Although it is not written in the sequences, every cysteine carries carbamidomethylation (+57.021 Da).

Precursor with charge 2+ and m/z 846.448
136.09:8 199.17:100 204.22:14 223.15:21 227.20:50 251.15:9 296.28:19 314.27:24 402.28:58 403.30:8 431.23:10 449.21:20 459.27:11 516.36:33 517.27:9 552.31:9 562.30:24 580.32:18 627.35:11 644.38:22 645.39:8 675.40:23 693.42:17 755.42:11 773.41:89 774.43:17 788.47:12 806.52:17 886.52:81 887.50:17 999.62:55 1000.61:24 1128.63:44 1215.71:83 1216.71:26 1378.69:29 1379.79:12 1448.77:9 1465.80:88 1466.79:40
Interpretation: LISYSELIEQNPTGK (confident)
PTMs: none
Theoretical neutral mass: 1690.8778 Da
Species: Nitrosopumilus maritimus
What each peak is: 204.22 [y2 +GK], 402.28 [y4 +PT], 516.36 [y5 +N], 644.38 [y6 +Q], 773.41 [y7 +E], 886.52 [y8 +I], 999.62 [y9 +L], 1128.63 [y10 +E], 1215.71 [y11 +S], 1378.69 [y12 +Y], 1465.80 [y13 +S], 227.20 [b2 +LI], 314.27 [b3 +S], 693.42 [b6 +YSE], 806.52 [b7 +L], 627.35 [y6-NH3], 755.42 [y7-H2O], 1448.77 [y13-NH3], 296.28 [b3-H2O], 459.27 [b4-H2O], 675.40 [b6-H2O], 788.47 [b7-H2O], 199.17 [a2], 136.09 [Imm-Y], 403.30 [y4 isotope], 517.27 [y5 isotope], 645.39 [y6 isotope], 774.43 [y7 isotope], 887.50 [y8 isotope], 1000.61 [y9 isotope], 1216.71 [y11 isotope], 1379.79 [y12 isotope], 1466.79 [y13 isotope]

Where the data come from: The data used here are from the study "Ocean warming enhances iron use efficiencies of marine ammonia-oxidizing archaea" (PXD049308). Taxon: Nitrosopumilus maritimus SCM1. Recorded for this sample: strain: SCM1; material: whole cells; medium: trace metal clean medium with 1 mM ammonia. Peptides were produced with trypsin as the protease. Analysis was carried out on Orbitrap Fusion. Fragment m/z values are accurate only to about 0.5.